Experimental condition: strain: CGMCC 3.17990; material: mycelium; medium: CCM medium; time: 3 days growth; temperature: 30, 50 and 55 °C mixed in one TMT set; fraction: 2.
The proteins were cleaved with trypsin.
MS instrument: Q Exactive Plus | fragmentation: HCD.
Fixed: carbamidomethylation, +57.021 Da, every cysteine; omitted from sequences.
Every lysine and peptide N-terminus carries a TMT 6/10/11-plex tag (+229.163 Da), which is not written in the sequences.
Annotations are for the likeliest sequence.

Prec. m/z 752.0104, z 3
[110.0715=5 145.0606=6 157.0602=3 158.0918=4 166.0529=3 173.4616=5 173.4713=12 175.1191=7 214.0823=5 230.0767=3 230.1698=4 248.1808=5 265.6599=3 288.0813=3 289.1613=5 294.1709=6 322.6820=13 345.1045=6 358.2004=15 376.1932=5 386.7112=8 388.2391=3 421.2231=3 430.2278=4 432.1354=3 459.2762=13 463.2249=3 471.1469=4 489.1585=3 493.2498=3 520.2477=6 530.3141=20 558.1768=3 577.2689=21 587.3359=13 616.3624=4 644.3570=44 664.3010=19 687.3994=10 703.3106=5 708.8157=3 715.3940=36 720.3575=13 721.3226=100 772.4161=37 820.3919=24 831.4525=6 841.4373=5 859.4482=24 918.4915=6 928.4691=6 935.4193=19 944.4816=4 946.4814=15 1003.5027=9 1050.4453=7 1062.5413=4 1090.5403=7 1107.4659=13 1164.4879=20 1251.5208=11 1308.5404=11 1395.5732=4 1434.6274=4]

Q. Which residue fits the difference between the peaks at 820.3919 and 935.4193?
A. They sit 115.0274 apart, and that matches aspartate (D) (residue mass 115.0269).

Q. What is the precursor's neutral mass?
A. M = (m/z − 1.00728) × 3 = 2253.009 Da.

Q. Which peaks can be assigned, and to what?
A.
* 175.1191 = y1
* 289.1613 = y3
* 376.1932 = y4
* 463.2249 = y5
* 520.2477 = y6
* 577.2689 = y7
* 664.3010 = y8
* 721.3226 = y9
* 820.3919 = y10
* 935.4193 = y11
* 1050.4453 = y12
* 1107.4659 = y13
* 1164.4879 = y14
* 1251.5208 = y15
* 1308.5404 = y16
* 1395.5732 = y17
* 388.2391 = b2
* 459.2762 = b3
* 530.3141 = b4
* 587.3359 = b5
* 644.3570 = b6
* 715.3940 = b7
* 772.4161 = b8
* 859.4482 = b9
* 946.4814 = b10
* 1003.5027 = b11
* 1090.5403 = b12
* 1434.6274 = b16
* 158.0918 = y1-NH3
* 703.3106 = y9-H2O
* 841.4373 = b9-H2O
* 928.4691 = b10-H2O
* 616.3624 = a6
* 687.3994 = a7
* 831.4525 = a9
* 1062.5413 = a12
* 145.0606 = int. GS
* 230.0767 = int. GGD
* 288.0813 = int. GDD
* 345.1045 = int. GGDD
* 230.1698 = whole tag

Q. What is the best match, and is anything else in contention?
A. {"GTAAGGAGSSGSGGDDVGSGGSSGGR": "confident"}

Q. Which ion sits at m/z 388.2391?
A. Peak at m/z 388.2391, assigned b2: the first 2 residues (GT), charge 1+.

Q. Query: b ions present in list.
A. b2, b3, b4, b5, b6, b7, b8, b9, b10, b11, b12 and b16.